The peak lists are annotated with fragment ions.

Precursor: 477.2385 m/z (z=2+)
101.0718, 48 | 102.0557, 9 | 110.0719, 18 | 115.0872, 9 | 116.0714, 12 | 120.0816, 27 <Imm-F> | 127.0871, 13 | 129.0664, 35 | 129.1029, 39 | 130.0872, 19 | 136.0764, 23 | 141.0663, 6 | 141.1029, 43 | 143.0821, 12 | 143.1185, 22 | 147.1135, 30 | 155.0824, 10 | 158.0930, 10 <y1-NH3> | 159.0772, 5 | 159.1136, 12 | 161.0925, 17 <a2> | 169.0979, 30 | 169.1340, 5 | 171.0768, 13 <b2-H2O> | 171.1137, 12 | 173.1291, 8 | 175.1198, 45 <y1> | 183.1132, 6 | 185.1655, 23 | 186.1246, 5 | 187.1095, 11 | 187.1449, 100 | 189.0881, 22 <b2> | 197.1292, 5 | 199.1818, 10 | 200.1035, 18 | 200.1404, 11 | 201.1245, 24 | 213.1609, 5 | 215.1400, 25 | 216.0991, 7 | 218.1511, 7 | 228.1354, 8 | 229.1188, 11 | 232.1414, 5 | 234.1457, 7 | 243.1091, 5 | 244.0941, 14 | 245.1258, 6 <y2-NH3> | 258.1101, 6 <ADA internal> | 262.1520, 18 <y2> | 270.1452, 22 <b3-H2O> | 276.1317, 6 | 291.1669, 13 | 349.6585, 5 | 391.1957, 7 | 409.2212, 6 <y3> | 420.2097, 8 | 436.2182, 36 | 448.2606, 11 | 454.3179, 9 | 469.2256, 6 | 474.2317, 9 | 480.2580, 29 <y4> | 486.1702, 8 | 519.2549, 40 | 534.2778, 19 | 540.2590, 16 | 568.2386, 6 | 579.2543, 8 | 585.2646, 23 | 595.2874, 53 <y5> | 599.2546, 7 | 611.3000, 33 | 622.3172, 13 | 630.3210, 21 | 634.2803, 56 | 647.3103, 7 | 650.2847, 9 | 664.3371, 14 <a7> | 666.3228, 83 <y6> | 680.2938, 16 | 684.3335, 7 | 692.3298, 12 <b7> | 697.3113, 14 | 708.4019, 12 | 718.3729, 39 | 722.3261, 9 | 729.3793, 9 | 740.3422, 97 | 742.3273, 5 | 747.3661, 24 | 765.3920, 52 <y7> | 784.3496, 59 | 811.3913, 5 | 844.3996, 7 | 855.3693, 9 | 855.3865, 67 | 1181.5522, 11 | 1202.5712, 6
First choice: STVADAFSR [high]
Formula: C40H64N12O15; Monoisotopic mass: 952.4614 Da; Precursor error: +1.1 ppm; Share of listed intensity explained: 22%; Cleavages seen: 7 of 8; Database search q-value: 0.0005; Neutral mass: 952.462 Da; Residues the ladder does not order: S1-T2

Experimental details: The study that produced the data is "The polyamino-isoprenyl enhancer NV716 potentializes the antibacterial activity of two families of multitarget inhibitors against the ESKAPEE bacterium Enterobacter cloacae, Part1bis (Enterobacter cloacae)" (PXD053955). Taxon: Enterobacter cloacae. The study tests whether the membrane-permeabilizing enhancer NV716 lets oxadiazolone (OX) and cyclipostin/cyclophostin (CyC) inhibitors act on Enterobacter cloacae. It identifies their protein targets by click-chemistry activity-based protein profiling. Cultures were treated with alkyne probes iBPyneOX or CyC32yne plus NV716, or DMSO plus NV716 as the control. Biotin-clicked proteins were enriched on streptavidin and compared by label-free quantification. Conditions of this sample: strain: ATCC 23355; material: cell lysate; extract: streptavidin enrichment of click-labelled proteins. Protease: trypsin. What were the spectra measured on? Q Exactive Plus. Fragment peaks have been charge-reduced to 1+ wherever their charge could be determined.